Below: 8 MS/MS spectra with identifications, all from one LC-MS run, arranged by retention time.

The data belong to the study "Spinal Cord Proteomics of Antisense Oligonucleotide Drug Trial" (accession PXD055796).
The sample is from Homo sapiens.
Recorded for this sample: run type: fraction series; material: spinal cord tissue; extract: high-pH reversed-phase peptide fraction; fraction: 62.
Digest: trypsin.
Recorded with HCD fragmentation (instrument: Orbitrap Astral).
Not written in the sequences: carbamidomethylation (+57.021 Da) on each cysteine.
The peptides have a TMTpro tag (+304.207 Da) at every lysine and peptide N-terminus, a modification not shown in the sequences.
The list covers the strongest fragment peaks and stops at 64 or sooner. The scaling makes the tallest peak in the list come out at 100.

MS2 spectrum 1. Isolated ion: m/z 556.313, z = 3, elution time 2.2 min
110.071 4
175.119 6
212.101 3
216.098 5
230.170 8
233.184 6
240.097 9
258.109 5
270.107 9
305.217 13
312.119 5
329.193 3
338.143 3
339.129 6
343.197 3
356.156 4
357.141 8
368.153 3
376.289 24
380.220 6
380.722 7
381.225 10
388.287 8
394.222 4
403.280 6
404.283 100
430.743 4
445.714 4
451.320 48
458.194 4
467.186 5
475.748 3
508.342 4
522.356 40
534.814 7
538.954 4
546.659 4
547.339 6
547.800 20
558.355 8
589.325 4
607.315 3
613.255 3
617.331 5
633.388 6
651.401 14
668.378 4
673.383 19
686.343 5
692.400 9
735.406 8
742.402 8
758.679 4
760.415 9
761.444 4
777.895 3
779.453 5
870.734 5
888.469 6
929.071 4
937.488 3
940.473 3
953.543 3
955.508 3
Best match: VPGDSQQEAK, 0.99
PTMs: only the fixed ones | Formula: C59[13C]14H121N15[15N]4O24 | Intensity explained: 60% | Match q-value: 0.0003 | Observed mass: 1665.917 Da
What each peak is: 216.098 -> int SQ, 240.097 -> int QE-H2O, 258.109 -> int QE, 270.107 -> int PGD, 357.141 -> int PGDS, 376.289 -> a1, 381.225 -> y4-H2O++, 404.283 -> b1, 451.320 -> y1, 522.356 -> y2, 558.355 -> b3, 613.255 -> int PGDSQQ, 633.388 -> y3-H2O, 651.401 -> y3, 673.383 -> b4, 742.402 -> b5-H2O, 760.415 -> b5, 761.444 -> y4-H2O, 779.453 -> y4, 888.469 -> b6

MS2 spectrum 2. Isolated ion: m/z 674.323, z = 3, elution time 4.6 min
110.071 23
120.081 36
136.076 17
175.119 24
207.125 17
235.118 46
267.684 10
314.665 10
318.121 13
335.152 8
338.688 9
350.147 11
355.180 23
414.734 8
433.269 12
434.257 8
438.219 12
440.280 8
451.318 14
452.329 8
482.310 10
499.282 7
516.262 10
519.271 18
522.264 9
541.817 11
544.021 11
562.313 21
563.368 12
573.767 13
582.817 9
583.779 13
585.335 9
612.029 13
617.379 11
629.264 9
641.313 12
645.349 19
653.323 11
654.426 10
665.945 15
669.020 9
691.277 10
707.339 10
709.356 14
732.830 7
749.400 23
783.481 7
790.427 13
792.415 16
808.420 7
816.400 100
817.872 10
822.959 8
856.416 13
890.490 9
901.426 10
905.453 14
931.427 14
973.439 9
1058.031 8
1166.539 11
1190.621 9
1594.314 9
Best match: QEM(+15.99)FPHDPAEALCR, 0.99
PTMs: oxidation on M3 | Formula: C80[13C]7H134N22[15N]2O27S2 | Intensity explained: 38% | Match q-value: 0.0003 | Observed mass: 2019.947 Da
What each peak is: 110.071 -> imm. H, 120.081 -> imm. F, 175.119 -> y1, 318.121 -> y2-NH3, 335.152 -> y2, 350.147 -> int PHD, 433.269 -> b1, 519.271 -> y4, 562.313 -> b2, 645.349 -> b3-CH4SO, 709.356 -> b3, 792.415 -> b4-CH4SO, 816.400 -> y7, 856.416 -> b4, 931.427 -> y8

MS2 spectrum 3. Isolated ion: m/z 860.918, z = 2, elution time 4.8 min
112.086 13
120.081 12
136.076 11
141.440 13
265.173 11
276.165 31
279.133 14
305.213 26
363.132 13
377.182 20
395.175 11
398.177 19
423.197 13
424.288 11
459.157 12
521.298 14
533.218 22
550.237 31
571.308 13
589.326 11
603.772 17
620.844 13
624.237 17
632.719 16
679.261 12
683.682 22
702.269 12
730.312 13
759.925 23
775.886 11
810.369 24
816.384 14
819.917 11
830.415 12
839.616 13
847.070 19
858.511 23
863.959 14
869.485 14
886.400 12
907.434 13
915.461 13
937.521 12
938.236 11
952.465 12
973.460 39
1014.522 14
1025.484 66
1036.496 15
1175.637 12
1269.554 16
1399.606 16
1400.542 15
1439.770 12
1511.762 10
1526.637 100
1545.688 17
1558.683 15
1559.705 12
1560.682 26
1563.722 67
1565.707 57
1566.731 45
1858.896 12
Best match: FEDGGYVVCNTR, 0.90
PTMs: only the fixed ones | Formula: C68[13C]7H114N18[15N]2O24S | Intensity explained: 22% | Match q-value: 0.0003 | Observed mass: 1719.821 Da
What each peak is: 112.086 -> imm. R-NH3, 120.081 -> imm. F, 136.076 -> imm. Y, 276.165 -> y2, 305.213 -> tag ion, 424.288 -> a1, 533.218 -> y4-NH3, 550.237 -> y4, 973.460 -> b6, 1025.484 -> y9, 1269.554 -> y11

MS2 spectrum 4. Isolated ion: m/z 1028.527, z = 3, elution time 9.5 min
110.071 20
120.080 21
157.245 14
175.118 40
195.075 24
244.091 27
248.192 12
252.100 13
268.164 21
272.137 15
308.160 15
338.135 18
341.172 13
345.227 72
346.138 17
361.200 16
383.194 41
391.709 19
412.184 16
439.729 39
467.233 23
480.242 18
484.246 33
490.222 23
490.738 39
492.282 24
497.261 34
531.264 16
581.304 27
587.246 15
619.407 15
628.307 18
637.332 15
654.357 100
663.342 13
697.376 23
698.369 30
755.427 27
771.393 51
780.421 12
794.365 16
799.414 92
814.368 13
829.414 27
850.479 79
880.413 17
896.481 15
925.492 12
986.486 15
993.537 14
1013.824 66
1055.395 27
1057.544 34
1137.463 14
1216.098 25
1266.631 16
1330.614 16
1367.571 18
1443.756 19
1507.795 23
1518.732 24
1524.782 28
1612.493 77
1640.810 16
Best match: TYETPPPSPGLDPTFSNQPVPPDAVR, 0.90
PTMs: only the fixed ones | Formula: C133[13C]7H212N32[15N]2O44 | Intensity explained: 35% | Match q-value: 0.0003 | Observed mass: 3082.559 Da
What each peak is: 120.080 -> imm. F, 175.118 -> y1, 268.164 -> int PGL, 345.227 -> y3, 383.194 -> int PGLD, 480.242 -> int PGLDP, 581.304 -> y11-H2O++, 637.332 -> y6-NH3, 654.357 -> y6, 698.369 -> b3, 799.414 -> b4, 850.479 -> y8, 896.481 -> b5, 993.537 -> b6, 1524.782 -> y14

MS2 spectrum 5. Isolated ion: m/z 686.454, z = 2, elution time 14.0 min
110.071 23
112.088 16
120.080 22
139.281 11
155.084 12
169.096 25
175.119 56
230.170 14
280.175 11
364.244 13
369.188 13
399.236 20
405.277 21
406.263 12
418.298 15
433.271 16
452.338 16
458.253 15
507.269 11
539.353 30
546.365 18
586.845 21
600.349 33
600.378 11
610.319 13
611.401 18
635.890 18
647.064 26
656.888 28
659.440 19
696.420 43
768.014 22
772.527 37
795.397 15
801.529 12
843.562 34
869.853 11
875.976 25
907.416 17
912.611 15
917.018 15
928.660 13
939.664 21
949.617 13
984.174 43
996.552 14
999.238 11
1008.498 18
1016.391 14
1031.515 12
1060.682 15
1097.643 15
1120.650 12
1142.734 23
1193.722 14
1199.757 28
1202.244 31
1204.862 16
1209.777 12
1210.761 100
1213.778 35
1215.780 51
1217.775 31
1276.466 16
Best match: QLLLALLQR, 0.95
PTMs: only the fixed ones | Formula: C57[13C]7H115N15[15N]2O15 | Intensity explained: 18% | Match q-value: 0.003 | Observed mass: 1370.893 Da
What each peak is: 112.088 -> imm. R-NH3, 175.119 -> y1, 399.236 -> y3-NH3, 405.277 -> a1, 433.271 -> b1, 546.365 -> b2, 600.378 -> y5, 659.440 -> b3, 772.527 -> b4, 843.562 -> b5

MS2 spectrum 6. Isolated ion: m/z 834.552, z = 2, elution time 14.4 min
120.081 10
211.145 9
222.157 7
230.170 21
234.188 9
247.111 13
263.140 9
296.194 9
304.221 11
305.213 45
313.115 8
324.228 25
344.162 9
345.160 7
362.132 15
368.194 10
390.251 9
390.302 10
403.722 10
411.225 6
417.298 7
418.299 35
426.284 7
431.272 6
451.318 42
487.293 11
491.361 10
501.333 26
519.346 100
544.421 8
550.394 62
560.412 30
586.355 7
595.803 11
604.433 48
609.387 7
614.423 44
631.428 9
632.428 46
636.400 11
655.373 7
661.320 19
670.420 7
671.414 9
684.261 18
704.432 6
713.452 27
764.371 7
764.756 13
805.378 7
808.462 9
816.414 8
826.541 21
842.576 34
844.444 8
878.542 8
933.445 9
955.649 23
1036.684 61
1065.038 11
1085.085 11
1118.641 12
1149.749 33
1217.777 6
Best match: LTIPILYVK, 0.99
PTMs: only the fixed ones | Formula: C69[13C]14H140N12[15N]4O18 | Intensity explained: 63% | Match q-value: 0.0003 | Observed mass: 1667.089 Da
What each peak is: 211.145 -> int IP, 263.140 -> int YV, 305.213 -> tag ion, 324.228 -> int IPI, 390.302 -> a1, 418.299 -> b1, 451.318 -> y1, 487.293 -> int PILY, 491.361 -> a2, 501.333 -> b2-H2O, 519.346 -> b2, 550.394 -> y2, 604.433 -> a3, 614.423 -> b3-H2O, 632.428 -> b3, 713.452 -> y3, 826.541 -> y4, 842.576 -> b5, 955.649 -> b6, 1036.684 -> y6, 1149.749 -> y7, 1217.777 -> b8

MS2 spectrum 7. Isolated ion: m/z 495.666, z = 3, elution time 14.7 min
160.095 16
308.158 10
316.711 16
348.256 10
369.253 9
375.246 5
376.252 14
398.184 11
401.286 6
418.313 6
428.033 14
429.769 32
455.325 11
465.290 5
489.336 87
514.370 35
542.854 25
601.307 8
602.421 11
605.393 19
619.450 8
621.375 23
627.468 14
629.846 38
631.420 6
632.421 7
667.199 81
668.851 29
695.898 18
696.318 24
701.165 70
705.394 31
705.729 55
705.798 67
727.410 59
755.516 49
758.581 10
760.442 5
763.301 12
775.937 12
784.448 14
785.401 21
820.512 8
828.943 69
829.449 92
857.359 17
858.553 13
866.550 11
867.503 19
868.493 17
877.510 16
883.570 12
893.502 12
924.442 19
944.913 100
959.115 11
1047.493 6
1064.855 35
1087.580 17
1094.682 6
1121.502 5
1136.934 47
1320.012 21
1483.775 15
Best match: AILQQILLLR, 0.99
PTMs: only the fixed ones | Formula: C63[13C]7H126N16[15N]2O16 | Intensity explained: 15% | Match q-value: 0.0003 | Observed mass: 1483.976 Da
What each peak is: 348.256 -> a1, 376.252 -> b1, 401.286 -> y3, 489.336 -> b2, 514.370 -> y4, 602.421 -> b3, 755.516 -> y6, 866.550 -> y7-NH3, 883.570 -> y7

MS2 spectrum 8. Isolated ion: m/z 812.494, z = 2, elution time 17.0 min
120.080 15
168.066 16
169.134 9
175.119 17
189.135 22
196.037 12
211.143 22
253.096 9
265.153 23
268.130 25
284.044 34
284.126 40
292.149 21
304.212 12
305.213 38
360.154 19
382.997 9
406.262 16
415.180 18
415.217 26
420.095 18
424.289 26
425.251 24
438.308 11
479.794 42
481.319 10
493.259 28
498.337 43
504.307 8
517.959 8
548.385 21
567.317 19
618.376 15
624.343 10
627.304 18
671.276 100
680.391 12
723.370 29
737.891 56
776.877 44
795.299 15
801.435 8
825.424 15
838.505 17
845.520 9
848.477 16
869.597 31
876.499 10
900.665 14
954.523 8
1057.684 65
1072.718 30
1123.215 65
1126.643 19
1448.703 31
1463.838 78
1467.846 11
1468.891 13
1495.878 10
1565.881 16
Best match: FDLVSFIPLLR, 0.99
PTMs: only the fixed ones | Formula: C73[13C]7H127N15[15N]2O18 | Intensity explained: 18% | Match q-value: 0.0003 | Observed mass: 1622.973 Da
What each peak is: 120.080 -> imm. F, 175.119 -> y1, 305.213 -> tag ion, 424.289 -> a1, 498.337 -> y4, 680.391 -> b3, 845.520 -> y7, 848.477 -> b5-H2O, 1057.684 -> y9, 1126.643 -> b7